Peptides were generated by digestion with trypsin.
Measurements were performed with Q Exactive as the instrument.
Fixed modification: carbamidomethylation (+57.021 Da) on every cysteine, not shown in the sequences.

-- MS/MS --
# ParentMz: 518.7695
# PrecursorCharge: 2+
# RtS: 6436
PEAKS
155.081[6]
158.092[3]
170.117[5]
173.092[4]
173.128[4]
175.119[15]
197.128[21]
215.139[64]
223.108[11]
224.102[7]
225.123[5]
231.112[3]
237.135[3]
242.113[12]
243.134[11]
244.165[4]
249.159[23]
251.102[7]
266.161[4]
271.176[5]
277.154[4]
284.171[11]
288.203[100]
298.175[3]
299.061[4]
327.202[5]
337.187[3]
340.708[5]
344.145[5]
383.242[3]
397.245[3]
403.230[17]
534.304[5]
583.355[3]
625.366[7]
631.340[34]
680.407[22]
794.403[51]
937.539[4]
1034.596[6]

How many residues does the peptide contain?
8 amino acid residues.

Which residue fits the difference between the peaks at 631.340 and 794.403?
The gap is 163.063, which matches tyrosine (Y), residue mass 163.063.

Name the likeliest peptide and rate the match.
EIYIDDLR
Confidence in the match: 0.99

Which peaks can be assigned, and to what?
175.119 -> y1+, 288.203 -> y2+, 403.230 -> y3+, 631.340 -> y5+, 794.403 -> y6+, 243.134 -> b2+, 158.092 -> y1-NH3+, 271.176 -> y2-NH3+, 225.123 -> b2-H2O+, 215.139 -> a2+, 249.159 -> internal IY-CO, 277.154 -> internal IY, 344.145 -> internal IDD

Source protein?
Argininosuccinate synthase (argG, Q9HY84), residues 59 to 66.

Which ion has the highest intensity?
The identity of the m/z 288.203 peak is y2+: the last 2 residues (LR), charge 1+.

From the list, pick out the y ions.
y1, y2, y3, y5 and y6.